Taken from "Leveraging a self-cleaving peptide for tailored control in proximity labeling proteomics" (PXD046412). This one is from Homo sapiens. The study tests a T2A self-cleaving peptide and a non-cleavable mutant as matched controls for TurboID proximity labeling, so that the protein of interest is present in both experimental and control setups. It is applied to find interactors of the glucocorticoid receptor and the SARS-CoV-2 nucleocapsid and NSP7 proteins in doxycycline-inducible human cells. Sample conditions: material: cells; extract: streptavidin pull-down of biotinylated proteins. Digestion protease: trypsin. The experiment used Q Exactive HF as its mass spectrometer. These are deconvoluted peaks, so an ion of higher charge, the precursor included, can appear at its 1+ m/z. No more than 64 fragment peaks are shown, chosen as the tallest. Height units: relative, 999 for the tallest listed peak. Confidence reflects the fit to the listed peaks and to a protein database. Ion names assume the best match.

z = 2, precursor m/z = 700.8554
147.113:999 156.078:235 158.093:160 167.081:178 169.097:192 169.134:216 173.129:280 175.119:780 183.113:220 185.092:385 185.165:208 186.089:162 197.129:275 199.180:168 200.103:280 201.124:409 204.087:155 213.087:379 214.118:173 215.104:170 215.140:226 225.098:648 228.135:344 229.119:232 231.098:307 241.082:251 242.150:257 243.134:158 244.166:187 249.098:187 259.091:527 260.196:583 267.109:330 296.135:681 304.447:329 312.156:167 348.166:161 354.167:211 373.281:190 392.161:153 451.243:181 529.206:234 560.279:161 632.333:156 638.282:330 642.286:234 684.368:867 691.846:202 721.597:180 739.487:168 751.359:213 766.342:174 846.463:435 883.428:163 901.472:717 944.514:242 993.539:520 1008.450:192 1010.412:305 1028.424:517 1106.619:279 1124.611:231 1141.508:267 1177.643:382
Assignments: 147.113 (y1), 260.196 (y2), 373.281 (y3), 901.472 (y7), 451.243 (y7(2+)), 259.091 (b2), 766.342 (b6), 1028.424 (b8), 1141.508 (b9), 1124.611 (y9-18), 241.082 (b2-18), 354.167 (b3-18), 1010.412 (b8-18), 231.098 (a2), 691.846 (precursor-18(2+)), 529.206 (internal HEFD)
Assignment: EELQHEFDLLK (99%)
PTMs: none
Precursor mass error: -1.5 ppm
Intensity explained: 30%
Bonds covered: 6 of 10
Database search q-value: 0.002
Source protein: Golgin subfamily B member 1 (GOLGB1, Q14789)
Neutral mass: 1399.696 Da
Stretches of unproven order: L3-Q4, H5-E6, F7-D8